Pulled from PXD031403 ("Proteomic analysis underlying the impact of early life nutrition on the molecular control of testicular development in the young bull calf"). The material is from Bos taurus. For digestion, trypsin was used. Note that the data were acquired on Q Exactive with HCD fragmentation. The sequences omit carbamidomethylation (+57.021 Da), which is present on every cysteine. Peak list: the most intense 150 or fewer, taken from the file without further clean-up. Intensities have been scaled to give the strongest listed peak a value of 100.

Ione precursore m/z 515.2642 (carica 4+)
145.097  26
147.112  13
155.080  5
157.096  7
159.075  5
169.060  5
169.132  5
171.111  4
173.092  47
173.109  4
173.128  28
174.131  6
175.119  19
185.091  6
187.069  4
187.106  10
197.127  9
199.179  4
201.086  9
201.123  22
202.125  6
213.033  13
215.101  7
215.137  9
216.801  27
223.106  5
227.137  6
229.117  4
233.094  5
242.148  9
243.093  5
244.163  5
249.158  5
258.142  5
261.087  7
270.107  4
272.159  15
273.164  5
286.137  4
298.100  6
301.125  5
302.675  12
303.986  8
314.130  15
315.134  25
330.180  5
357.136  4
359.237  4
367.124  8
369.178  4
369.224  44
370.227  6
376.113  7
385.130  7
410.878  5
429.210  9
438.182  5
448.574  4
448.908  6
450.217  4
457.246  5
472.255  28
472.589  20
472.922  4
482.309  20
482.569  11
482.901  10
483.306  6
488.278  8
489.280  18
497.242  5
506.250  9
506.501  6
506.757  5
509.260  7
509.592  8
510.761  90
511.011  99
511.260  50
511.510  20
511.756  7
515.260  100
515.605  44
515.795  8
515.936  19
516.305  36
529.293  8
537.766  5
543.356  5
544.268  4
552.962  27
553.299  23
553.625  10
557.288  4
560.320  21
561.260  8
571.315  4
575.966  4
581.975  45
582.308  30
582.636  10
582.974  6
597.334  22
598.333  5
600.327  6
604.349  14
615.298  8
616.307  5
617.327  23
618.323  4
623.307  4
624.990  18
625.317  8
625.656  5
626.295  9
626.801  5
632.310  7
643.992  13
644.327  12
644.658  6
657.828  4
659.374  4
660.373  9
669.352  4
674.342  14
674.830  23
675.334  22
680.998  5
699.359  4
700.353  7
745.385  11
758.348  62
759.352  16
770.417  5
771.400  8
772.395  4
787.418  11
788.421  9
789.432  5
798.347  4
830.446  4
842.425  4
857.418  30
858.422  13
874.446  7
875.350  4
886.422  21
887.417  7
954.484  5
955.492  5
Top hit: IQVFEGAEDNLPDRDALR, probability 0.40
Neutral mass: 2057.028 Da
Fragment ions:
515.260	precursor++++
511.011	precursor-NH3++++
510.761	precursor-H2O++++
511.260	precursor-NH3++++ iso1
857.418	b_8-NH3
617.327	b_5
511.510	precursor-NH3++++ iso2
175.119	y_1
674.342	b_6
858.422	b_8-NH3 iso1
745.385	b_7
242.148	b_2
488.278	b_4
874.446	b_8
511.756	precursor-NH3++++ iso3
457.246	y_4-NH3
359.237	y_3